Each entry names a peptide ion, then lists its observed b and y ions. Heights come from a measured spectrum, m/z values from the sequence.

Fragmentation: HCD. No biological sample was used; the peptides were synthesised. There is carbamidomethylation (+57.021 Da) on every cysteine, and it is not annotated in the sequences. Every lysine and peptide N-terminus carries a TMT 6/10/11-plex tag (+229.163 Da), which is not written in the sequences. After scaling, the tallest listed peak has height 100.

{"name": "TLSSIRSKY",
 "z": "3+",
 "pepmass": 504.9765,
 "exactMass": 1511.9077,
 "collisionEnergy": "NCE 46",
 "mz_array": [182.081,331.218,391.740,444.302,448.282,487.795,491.798,531.334,535.314,539.339,591.856,618.366,626.371,731.450,974.583,982.588,1069.620],
 "intensity_array": [6,84,2,67,5,4,3,100,11,35,10,92,68,17,8,2,5],
 "assignment": ["y1","b1","y4^2","b2","y5^2","b7^2","y6^2","b3","y7^2","y2","y8^2","b4","y3","b5","b7","y6","y7"]}

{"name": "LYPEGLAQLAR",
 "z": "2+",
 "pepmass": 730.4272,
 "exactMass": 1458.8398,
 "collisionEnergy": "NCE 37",
 "mz_array": [175.119,246.156,343.254,359.240,477.772,506.318,558.336,671.420,728.441,732.413,789.434,857.484,902.518,954.537,973.556,1101.614,1117.600,1214.698,1285.735],
 "intensity_array": [31,5,87,4,5,58,5,3,32,11,26,9,18,100,19,20,61,5,9],
 "assignment": ["y1","y2","b1","y3","y9^2","b2","y5","y6","y7","b4","b5","y8","b6","y9","b7","b8","y10","b9","b10"]}

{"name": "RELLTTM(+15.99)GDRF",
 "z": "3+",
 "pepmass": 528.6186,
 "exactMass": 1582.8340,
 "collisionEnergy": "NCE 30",
 "mz_array": [166.086,322.187,371.245,494.236,631.834],
 "intensity_array": [33,100,33,33,100],
 "assignment": ["y1","y2","b4^2","y4","b9^2"]}

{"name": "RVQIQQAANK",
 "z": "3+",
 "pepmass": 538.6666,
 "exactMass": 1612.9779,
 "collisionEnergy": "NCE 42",
 "mz_array": [193.639,307.203,376.276,386.271,427.774,485.340,490.319,491.803,527.322,561.356,562.841,613.398,619.862,632.393,726.482,760.451,854.541,982.600],
 "intensity_array": [11,48,100,20,61,24,80,78,37,92,18,29,13,66,18,35,37,16],
 "assignment": ["b1^2","b3^2","y1","b1","b5^2","b2","y2","b6^2","b7^2","y3","b8^2","b3","b9^2","y4","b4","y5","b5","b6"]}

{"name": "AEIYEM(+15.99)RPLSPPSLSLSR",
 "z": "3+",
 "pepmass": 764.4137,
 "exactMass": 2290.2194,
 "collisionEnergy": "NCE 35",
 "mz_array": [175.119,262.151,301.207,375.235,380.222,428.748,430.250,462.267,543.334,569.792,575.351,577.332,655.383,662.383,674.860,706.397,718.376,728.901,759.436,835.440,856.489,858.945,874.954,931.496,943.521,959.003,1015.545,1056.605,1059.061,1153.658],
 "intensity_array": [43,7,23,4,3,21,50,5,53,7,3,6,13,5,2,42,9,9,34,71,70,6,4,3,29,4,3,11,4,100],
 "assignment": ["y1","y2","b1","y3","y7^2","y8^2","b2","y4","b3","b7^2","y5","y11^2","y12^2","y6","b9^2","b4","b10^2","y13^2","y7","b5","y8","b13^2","y15^2","y16^2","y9","b15^2","b16^2","y10","b17^2","y11"]}

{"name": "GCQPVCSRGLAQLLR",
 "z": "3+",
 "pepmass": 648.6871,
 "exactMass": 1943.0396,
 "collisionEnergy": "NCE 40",
 "mz_array": [175.119,287.192,288.203,401.287,447.222,507.314,529.346,575.281,587.330,587.787,600.383,616.297,672.334,672.839,685.390,708.358,713.467,749.420,770.488,771.402,772.387,828.929,829.435,885.471,931.433,1018.465],
 "intensity_array": [100,9,9,6,24,6,7,89,3,6,13,4,6,11,16,29,6,5,35,14,65,15,14,13,5,4],
 "assignment": ["y1","b1","y2","y3","b2","y9^2","y4","b3","y10^2","b8^2","y5","b9^2","b4","b10^2","y12^2","b11^2","y6","y13^2","y7","b5","b12^2","b13^2","y14^2","b14^2","b6","b7"]}

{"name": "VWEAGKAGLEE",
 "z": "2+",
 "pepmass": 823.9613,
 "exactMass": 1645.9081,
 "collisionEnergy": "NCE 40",
 "mz_array": [329.239,515.318,565.342,600.861,629.371,644.361,685.913,715.398,750.435,772.419,875.504,932.525,1003.562,1132.605,1318.684],
 "intensity_array": [100,31,18,11,31,46,11,24,9,11,9,19,20,10,12],
 "assignment": ["b1","b2","b6^2","b7^2","b8^2","b3","b9^2","b4","b10^2","b5","y6","y7","y8","y9","y10"]}

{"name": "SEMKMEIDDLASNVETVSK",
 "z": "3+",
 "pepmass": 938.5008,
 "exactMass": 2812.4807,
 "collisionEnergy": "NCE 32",
 "mz_array": [376.276,446.245,463.308,467.775,533.295,562.376,597.817,654.359,663.424,711.872,769.386,792.466,825.928,861.446,891.535,904.962,961.984,1005.578,1011.518,1076.039,1092.610,1126.563,1163.647,1176.097,1276.731,1391.758,1506.785],
 "intensity_array": [19,7,49,4,5,21,20,13,38,48,100,52,52,54,16,26,36,11,23,15,19,9,9,3,8,4,2],
 "assignment": ["y1","b2","y2","b4^2","b5^2","y3","b6^2","b7^2","y4","b8^2","b9^2","y5","b10^2","b11^2","y6","b12^2","b13^2","y7","b14^2","b15^2","y8","b16^2","y9","b17^2","y10","y11","y12"]}

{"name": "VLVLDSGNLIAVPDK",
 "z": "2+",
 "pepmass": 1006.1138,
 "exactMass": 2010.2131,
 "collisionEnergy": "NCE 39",
 "mz_array": [329.239,376.276,442.323,491.303,541.391,588.355,654.475,687.424,758.461,769.502,856.534,871.545,913.556,984.629,1027.599,1140.683,1155.693,1242.725,1253.767,1324.804,1357.752,1423.872,1470.837],
 "intensity_array": [37,56,47,3,40,100,16,15,15,31,6,5,6,2,24,16,1,3,13,10,2,5,2],
 "assignment": ["b1","y1","b2","y2","b3","y3","b4","y4","y5","b5","b6","y6","b7","y7","b8","b9","y9","y10","b10","b11","y11","b12","y12"]}

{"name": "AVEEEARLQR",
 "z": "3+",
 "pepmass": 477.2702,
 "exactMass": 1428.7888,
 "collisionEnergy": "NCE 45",
 "mz_array": [175.119,286.685,301.207,303.178,322.204,386.725,400.276,416.262,451.246,507.775,515.767,529.318,565.302,643.400,658.361,787.404,858.441,901.485,1030.528],
 "intensity_array": [90,3,100,22,39,7,73,38,5,6,3,62,4,2,28,12,5,1,1],
 "assignment": ["y1","y4^2","b1","y2","y5^2","y6^2","b2","y3","y7^2","b7^2","y8^2","b3","y9^2","y5","b4","b5","b6","y7","y8"]}

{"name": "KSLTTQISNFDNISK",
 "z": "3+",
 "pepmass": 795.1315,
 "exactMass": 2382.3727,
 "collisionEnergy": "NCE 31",
 "mz_array": [376.276,463.308,559.353,615.895,659.411,690.435,716.432,789.966,805.462,847.480,904.501,952.530,961.043,1066.573,1153.605],
 "intensity_array": [40,80,100,80,60,40,40,20,40,60,40,40,20,20,40],
 "assignment": ["y1","y2","b6^2","b7^2","b8^2","y4","b9^2","b10^2","y5","b11^2","b12^2","y6","b13^2","y7","y8"]}

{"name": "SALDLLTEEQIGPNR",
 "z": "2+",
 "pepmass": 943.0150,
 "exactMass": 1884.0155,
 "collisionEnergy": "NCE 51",
 "mz_array": [175.119,289.162,317.202,386.215,388.239,443.236,501.323,522.259,556.320,616.350,684.379,729.434,813.421,842.518],
 "intensity_array": [22,1,48,5,31,10,14,1,3,100,3,21,2,5],
 "assignment": ["y1","y2","b1","y3","b2","y4","b3","y9^2","y5","b4","y6","b5","y7","b6"]}

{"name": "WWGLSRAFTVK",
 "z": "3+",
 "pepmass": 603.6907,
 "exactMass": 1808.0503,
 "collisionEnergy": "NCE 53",
 "mz_array": [376.276,416.250,475.344,508.287,576.392,602.329,604.372,659.350,723.460,772.434,794.497,859.466],
 "intensity_array": [100,84,36,3,23,26,4,60,7,18,6,8],
 "assignment": ["y1","b1","y2","b6^2","y3","b2","y9^2","b3","y4","b4","y5","b5"]}